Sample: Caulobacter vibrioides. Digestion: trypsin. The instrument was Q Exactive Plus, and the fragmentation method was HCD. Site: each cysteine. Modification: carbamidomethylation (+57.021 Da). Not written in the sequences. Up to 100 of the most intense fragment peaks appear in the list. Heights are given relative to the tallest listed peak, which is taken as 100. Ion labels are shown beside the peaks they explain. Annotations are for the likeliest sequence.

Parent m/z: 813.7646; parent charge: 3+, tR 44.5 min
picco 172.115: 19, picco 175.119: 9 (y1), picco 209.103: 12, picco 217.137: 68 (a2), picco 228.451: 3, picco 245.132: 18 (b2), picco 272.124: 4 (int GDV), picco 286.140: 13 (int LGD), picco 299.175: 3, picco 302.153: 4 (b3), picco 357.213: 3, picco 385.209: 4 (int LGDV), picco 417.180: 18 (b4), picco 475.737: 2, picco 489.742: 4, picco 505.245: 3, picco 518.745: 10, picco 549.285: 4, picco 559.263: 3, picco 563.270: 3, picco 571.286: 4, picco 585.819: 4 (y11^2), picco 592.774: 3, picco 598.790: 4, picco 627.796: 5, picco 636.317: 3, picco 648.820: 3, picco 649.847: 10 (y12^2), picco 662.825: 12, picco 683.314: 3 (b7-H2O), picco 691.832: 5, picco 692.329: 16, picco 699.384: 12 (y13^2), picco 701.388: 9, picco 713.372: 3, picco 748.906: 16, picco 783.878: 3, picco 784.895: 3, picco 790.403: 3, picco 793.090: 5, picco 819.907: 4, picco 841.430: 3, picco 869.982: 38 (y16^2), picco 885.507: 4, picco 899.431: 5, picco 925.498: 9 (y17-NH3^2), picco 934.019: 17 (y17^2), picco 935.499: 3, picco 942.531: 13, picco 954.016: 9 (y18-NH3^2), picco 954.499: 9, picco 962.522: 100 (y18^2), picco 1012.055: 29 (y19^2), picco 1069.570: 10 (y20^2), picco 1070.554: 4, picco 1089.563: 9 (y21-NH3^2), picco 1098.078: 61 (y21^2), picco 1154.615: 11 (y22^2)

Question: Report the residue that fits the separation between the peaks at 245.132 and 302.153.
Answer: The gap is 57.021, which matches glycine (G), residue mass 57.021.

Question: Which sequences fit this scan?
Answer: MLGDVGQIEVVQANVRNPSSVAR
Match probability: 0.99